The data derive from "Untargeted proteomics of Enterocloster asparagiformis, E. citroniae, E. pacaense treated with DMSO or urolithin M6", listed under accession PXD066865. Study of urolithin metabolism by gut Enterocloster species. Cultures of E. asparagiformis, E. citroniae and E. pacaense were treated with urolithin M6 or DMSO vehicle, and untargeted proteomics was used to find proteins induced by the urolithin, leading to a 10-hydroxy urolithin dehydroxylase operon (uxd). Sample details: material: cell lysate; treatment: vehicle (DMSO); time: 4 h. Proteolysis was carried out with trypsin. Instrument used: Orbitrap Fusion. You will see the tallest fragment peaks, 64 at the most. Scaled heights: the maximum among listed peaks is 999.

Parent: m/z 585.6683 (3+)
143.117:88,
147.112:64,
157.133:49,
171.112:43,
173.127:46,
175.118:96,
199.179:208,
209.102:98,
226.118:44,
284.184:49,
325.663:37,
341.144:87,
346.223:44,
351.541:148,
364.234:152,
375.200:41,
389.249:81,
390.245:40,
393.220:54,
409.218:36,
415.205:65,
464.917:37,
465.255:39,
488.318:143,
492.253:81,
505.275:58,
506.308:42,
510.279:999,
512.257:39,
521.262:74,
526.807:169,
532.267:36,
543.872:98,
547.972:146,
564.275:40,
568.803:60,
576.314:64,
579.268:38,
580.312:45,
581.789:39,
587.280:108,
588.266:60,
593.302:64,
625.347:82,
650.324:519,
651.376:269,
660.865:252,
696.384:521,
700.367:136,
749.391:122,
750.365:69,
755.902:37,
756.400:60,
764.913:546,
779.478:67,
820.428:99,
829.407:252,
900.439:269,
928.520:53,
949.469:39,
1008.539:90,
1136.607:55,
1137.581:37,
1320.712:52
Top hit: IIHAALQNDKYVLTR
Match probability: 0.99
Formula: C79H131N23O22 | Error: -0.5 ppm | Bonds covered: 12 of 14 | Protein match: RNA-binding protein KhpB (khpB, C0CT08) | Position in protein: 177-191 | Neutral mass: 1753.983 Da | Order not shown by the fragments: N8-D9, L13-T14
Labelled peaks: 510.279: y13³⁺, 764.913: y13²⁺, 696.384: y12²⁺, 651.376: y5, 660.865: y11²⁺, 199.179: a2, 364.234: b3, 547.972: y14³⁺, 488.318: y4, 175.118: y1, 1008.539: y8, 625.347: y10²⁺, 389.249: y3, 779.478: y6, 756.400: y13-NH3²⁺, 568.803: y9²⁺, 1136.607: y9, 393.220: int(IHAA), 1320.712: y11, 346.223: b3-H2O, 506.308: b5, 390.245: y6²⁺, 755.902: y13-H2O²⁺